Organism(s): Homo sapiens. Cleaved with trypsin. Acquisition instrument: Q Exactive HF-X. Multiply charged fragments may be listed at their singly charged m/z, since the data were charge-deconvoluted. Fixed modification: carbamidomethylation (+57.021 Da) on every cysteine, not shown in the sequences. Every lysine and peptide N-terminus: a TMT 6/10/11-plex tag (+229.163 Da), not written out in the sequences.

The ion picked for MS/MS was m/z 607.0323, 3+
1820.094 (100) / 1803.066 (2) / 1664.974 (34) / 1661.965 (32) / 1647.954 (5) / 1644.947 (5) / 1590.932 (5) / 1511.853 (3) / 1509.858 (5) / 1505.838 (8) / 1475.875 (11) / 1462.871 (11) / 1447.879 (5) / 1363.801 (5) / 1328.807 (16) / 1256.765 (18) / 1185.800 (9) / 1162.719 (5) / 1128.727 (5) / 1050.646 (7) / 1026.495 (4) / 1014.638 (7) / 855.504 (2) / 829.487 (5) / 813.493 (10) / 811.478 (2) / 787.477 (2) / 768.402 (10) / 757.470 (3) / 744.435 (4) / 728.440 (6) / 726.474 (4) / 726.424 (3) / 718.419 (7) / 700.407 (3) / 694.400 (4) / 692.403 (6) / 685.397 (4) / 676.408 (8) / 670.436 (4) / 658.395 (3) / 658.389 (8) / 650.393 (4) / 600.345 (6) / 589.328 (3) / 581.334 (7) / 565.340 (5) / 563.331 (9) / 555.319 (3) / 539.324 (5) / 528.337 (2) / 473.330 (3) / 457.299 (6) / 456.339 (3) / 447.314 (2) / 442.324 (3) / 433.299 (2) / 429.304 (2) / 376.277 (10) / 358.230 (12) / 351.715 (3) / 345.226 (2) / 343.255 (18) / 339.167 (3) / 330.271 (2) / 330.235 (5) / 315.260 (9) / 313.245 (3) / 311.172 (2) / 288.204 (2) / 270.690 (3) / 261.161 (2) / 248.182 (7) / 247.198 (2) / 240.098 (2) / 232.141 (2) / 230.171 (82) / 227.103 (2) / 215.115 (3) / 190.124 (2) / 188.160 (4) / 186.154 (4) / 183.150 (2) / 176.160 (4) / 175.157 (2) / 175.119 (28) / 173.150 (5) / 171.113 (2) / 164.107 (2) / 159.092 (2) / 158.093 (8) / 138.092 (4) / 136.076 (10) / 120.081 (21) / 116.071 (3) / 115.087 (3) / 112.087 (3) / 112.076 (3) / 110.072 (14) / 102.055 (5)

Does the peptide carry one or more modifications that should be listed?
Negative.

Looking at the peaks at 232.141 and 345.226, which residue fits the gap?
The distance between the peaks is 113.085, which fits the residue mass of leucine or isoleucine (L/I), 113.084.

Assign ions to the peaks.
{"cleaved tag": 230.171, "y1": 175.119, "F immonium": 120.081, "b7": 1256.765, "b1": 358.230, "y5": 563.331, "y1-NH3": 158.093, "b5": 1014.638, "b2": 457.299, "a1": 330.235, "E immonium": 102.055, "y8": 1162.719, "R-NH3 immonium": 112.087, "y2-NH3": 215.115, "y2": 232.141, "b3": 528.337, "a2": 429.304, "y3": 345.226}

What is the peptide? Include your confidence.
QVAEKLEAFLGR, 99%

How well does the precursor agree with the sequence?
Using the theoretical m/z of 607.0329, one obtains an error of -1.0 ppm.

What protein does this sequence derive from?
Sentrin-specific protease 8 (SENP8, Q96LD8), residues 131 to 142.

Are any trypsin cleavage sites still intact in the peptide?
Yes; the enzyme missed 1, after K5.